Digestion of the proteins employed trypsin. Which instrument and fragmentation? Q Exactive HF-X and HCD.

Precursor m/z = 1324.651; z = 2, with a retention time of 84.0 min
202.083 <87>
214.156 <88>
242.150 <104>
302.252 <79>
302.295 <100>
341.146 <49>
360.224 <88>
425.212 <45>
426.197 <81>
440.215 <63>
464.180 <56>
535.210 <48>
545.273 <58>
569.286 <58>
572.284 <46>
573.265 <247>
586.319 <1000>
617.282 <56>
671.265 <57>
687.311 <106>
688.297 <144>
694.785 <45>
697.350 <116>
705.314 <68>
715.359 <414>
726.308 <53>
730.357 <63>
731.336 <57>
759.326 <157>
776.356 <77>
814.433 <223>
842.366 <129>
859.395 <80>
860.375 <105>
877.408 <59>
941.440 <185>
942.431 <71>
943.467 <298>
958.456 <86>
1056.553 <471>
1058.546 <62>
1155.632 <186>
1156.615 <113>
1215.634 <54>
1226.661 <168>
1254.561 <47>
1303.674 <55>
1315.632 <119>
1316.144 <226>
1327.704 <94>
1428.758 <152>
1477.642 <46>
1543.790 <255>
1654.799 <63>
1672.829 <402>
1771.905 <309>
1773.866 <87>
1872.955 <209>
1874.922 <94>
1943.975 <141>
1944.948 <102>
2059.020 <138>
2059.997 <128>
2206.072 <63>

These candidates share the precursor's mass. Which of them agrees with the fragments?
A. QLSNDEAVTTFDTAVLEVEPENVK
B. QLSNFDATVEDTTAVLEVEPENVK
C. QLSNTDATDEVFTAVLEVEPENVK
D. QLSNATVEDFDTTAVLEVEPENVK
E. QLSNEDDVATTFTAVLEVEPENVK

Candidate B: QLSNFDATVEDTTAVLEVEPENVK.

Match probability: 99%
Annotated peaks:
m/z 586.319: y5
m/z 1056.553: y9
m/z 715.359: y6
m/z 1672.829: y15
m/z 1771.905: y16
m/z 943.467: y8
m/z 1543.790: y14
m/z 573.265: b5-NH3
m/z 1316.144: p-NH3++
m/z 814.433: y7
m/z 1872.955: y17
m/z 1155.632: y10
m/z 1226.661: y11
m/z 759.326: b7-NH3
m/z 1428.758: y13
m/z 688.297: b6-NH3
m/z 1943.975: y18
m/z 2059.020: y19
m/z 1315.632: p-H2O++
m/z 697.350: y6-H2O
m/z 687.311: b6-H2O
m/z 860.375: b8-NH3
m/z 242.150: b2
m/z 1327.704: y12
m/z 360.224: y3
m/z 214.156: a2
m/z 202.083: int. SN
m/z 958.456: b9-H2O
m/z 426.197: b4-NH3
m/z 859.395: b8-H2O
m/z 776.356: b7
m/z 705.314: b6
m/z 2206.072: y20
m/z 440.215: int. PENV
m/z 1654.799: y15-H2O
m/z 877.408: b8
m/z 569.286: y5-NH3
m/z 464.180: int. SNFD
m/z 341.146: int. PEN
m/z 572.284: b5-H2O
m/z 425.212: b4-H2O